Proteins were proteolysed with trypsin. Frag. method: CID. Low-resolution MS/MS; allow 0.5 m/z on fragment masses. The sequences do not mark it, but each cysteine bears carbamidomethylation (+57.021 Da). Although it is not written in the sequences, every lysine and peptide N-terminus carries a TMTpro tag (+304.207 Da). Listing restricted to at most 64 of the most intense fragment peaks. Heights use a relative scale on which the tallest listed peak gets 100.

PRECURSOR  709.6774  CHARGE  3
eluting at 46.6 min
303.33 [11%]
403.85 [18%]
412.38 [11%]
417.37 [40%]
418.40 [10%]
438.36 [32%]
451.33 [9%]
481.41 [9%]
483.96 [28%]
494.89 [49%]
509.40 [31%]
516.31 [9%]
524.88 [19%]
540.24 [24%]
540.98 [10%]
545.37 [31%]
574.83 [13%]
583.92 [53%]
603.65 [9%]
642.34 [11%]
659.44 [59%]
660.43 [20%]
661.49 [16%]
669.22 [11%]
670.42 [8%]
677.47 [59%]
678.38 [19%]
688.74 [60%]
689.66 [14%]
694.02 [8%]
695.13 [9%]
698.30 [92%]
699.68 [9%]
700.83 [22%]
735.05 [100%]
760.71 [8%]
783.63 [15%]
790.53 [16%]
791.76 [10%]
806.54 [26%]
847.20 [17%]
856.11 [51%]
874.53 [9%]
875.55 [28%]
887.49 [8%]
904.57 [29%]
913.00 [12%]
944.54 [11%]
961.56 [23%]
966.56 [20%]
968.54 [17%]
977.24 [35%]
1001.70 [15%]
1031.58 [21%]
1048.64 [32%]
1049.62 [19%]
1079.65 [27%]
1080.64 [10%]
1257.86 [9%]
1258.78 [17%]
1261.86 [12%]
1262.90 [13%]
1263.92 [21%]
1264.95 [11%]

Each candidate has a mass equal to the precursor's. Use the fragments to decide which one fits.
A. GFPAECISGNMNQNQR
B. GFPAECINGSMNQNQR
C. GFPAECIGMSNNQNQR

A.

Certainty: secure, 99%
Fragment assignments: 303.33 y2 | 417.37 y3 | 545.37 y4 | 659.44 y5 | 790.53 y6 | 904.57 y7 | 961.56 y8 | 1048.64 y9 | 524.88 y9++ | 509.40 b2 | 677.47 b4 | 806.54 b5 | 966.56 b6 | 1079.65 b7 | 583.92 b8++ | 735.05 b11++ | 856.11 b13++ | 913.00 b14++ | 977.24 b15++ | 887.49 y7-NH3 | 944.54 y8-NH3 | 1031.58 y9-NH3 | 847.20 b13-H2O++ | 481.41 a2 or y8++ | 418.40 y3 13C | 660.43 y5 13C | 678.38 b4 13C | 1049.62 y9 13C | 1080.64 b7 13C